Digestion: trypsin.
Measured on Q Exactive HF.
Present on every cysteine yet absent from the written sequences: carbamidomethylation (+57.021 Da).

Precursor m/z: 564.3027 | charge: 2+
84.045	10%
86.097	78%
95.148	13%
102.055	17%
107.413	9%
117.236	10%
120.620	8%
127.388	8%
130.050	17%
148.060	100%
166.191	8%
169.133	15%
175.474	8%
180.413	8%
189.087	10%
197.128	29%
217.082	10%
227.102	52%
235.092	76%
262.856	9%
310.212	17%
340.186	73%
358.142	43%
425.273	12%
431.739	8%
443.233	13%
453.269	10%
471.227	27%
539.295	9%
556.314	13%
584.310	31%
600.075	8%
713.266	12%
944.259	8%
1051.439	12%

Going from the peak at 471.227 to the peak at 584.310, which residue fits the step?
The separation is 113.083, consistent with leucine or isoleucine (L/I) at residue mass 113.084.

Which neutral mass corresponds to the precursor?
Using (m/z − 1.00728) × 2, the mass is 1126.591 Da.

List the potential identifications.
1) MPELIPVLSE [0.99]

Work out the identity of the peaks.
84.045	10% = E-H2O immonium
86.097	78% = L/I immonium
95.148	13% = unassigned
102.055	17% = E immonium
107.413	9% = unassigned
117.236	10% = unassigned
120.620	8% = unassigned
127.388	8% = unassigned
130.050	17% = y1-H2O
148.060	100% = y1
166.191	8% = unassigned
169.133	15% = int. PV-CO
175.474	8% = unassigned
180.413	8% = unassigned
189.087	10% = unassigned
197.128	29% = int. PV
217.082	10% = y2-H2O
227.102	52% = int. PE
235.092	76% = y2
262.856	9% = unassigned
310.212	17% = int. IPV
340.186	73% = int. PEL
358.142	43% = b3
425.273	12% = unassigned
431.739	8% = unassigned
443.233	13% = a4
453.269	10% = int. PELI
471.227	27% = b4
539.295	9% = unassigned
556.314	13% = a5
584.310	31% = b5
600.075	8% = unassigned
713.266	12% = unassigned
944.259	8% = unassigned
1051.439	12% = unassigned

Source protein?
Elongation factor 3A (YEF3, P16521), residues 168 to 177; the same sequence is also encoded elsewhere (other genes: 1).

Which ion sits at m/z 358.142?
The annotation at m/z 358.142 is b3, which stands for the first 3 residues (MPE), charge 1+.

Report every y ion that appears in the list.
y1 and y2.

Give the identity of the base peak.
That peak, m/z 148.060, is y1: the last residue (E), charge 1+.